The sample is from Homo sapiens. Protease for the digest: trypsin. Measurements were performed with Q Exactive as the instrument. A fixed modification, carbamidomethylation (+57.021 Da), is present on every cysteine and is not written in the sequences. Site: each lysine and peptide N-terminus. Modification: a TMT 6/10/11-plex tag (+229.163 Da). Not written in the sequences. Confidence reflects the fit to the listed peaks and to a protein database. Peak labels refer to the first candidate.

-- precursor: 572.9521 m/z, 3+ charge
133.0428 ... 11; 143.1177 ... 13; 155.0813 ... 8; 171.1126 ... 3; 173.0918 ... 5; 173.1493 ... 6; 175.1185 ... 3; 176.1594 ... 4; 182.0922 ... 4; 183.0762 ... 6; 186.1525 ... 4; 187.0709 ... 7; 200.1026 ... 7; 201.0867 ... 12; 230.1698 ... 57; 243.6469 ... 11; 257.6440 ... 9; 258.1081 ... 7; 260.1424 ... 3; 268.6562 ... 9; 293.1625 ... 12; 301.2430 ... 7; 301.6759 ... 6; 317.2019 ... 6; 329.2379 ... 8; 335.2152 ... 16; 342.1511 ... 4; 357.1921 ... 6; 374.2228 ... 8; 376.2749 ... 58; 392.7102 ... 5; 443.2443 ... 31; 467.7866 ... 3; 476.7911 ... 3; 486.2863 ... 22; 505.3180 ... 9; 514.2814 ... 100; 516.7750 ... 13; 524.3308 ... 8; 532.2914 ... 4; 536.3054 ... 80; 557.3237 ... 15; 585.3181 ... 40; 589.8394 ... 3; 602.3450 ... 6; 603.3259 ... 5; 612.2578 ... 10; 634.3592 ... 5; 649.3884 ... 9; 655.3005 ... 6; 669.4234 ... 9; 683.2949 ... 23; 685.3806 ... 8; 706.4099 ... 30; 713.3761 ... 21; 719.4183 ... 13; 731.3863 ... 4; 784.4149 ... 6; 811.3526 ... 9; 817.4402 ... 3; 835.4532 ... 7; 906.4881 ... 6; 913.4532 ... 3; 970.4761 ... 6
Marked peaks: 376.2749 -> y1, 536.3054 -> y2, 268.6562 -> y2++, 649.3884 -> y3, 706.4099 -> y4, 835.4532 -> y5, 906.4881 -> y6, 317.2019 -> b1, 374.2228 -> b2, 612.2578 -> b4, 683.2949 -> b5, 811.3526 -> b6, 260.1424 -> y2-NH3++, 817.4402 -> y5-H2O, 443.2443 -> b3-H3PO4, 514.2814 -> b4-H3PO4, 585.3181 -> b5-H3PO4, 713.3761 -> b6-H3PO4, 784.4149 -> b7-H3PO4, 913.4532 -> b8-H3PO4, 970.4761 -> b9-H3PO4, 655.3005 -> a5, 143.1177 -> int(GL-CO), 171.1126 -> int(GL), 173.0918 -> int(AE-CO), 183.0762 -> int(AE-H2O), 187.0709 -> int(EG), 200.1026 -> int(AQ), 201.0867 -> int(AE), 258.1081 -> int(AEG), 133.0428 -> Imm-C(cam), 230.1698 -> whole tag
Best candidate: SGS[Phospho]AAQAEGLCK
Posterior probability: 99%
Chemical formula: C62[13C]8H120N17[15N]2O26PS
Monoisotopic mass: 1715.8319 Da
Explained intensity: 71%
Bond coverage: 10 of 11
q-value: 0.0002
Source protein: Dol-P-Man:Man(5)GlcNAc(2)-PP-Dol alpha-1,3-mannosyltransferase (ALG3, Q92685)
Protein positions: 11-22
Species: Homo sapiens
Order taken from the database: S3-A4